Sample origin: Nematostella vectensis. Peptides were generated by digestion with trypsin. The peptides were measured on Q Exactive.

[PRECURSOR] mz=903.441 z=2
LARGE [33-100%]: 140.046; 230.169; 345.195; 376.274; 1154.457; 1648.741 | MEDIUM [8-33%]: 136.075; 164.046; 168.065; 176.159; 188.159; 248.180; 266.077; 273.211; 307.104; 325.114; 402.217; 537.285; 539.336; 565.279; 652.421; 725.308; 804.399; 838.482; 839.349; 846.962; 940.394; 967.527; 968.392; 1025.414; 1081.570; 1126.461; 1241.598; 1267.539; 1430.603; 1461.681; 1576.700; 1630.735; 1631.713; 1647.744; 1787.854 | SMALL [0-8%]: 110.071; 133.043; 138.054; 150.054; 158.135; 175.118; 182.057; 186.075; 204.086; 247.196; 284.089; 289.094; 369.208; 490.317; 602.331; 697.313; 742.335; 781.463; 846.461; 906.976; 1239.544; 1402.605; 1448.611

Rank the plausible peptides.
(+229.16)-N(+0.98)GYC(+57.02)NEGELYK(+229.16)
Est. probability: 99%
Other possibilities: none

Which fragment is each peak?
376.274 (y1), 539.336 (y2), 652.421 (y3), 781.463 (y4), 838.482 (y5), 967.527 (y6), 1081.570 (y7), 1241.598 (y8), 1461.681 (y10), 345.195 (b1), 402.217 (b2), 565.279 (b3), 725.308 (b4), 839.349 (b5), 968.392 (b6), 1025.414 (b7), 1154.457 (b8), 1267.539 (b9), 1430.603 (b10), 537.285 (a3), 697.313 (a4), 940.394 (a6), 1126.461 (a8), 1239.544 (a9), 1402.605 (a10), 133.043 (immonium C(cam)), 136.075 (immonium Y), 230.169 (whole tag)

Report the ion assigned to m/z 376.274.
The signal at m/z 376.274 is annotated y1: the last residue (K), charge 1+.

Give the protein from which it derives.
Nematocyst expressed protein 4 (v1g239676, A7RNZ0), residues 170 to 180.